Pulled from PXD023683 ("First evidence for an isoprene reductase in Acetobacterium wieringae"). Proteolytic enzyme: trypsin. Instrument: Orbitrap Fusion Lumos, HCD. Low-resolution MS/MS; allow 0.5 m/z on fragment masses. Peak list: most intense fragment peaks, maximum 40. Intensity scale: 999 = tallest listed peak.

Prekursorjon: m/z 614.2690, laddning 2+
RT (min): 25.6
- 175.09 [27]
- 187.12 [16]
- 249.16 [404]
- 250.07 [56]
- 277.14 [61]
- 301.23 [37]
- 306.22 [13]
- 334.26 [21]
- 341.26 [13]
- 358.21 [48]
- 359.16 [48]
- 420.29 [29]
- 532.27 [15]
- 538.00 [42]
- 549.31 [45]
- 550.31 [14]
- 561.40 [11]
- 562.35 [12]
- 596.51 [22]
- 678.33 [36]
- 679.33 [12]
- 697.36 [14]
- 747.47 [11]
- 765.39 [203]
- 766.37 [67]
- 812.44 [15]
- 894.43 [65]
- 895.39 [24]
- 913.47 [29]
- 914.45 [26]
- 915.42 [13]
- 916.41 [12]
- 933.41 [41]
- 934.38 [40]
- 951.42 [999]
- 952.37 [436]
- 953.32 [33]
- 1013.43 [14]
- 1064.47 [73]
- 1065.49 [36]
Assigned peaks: y1 +R 175.09 | y3 +NM 420.29 | y4 +E 549.31 | y5 +E 678.33 | y6 +S 765.39 | y8 +GE 951.42 | y9 +I 1064.47 | b2 +YI 277.14 | b3 +G 334.26 | y8-H2O 933.41 | a2 249.16 | y6 isotope 766.37 | y8 isotope 952.37 | y9 isotope 1065.49
Candidate: YIGESEENMR (99%)
Mods: none | Calculated monoisotopic mass: 1226.5238 Da | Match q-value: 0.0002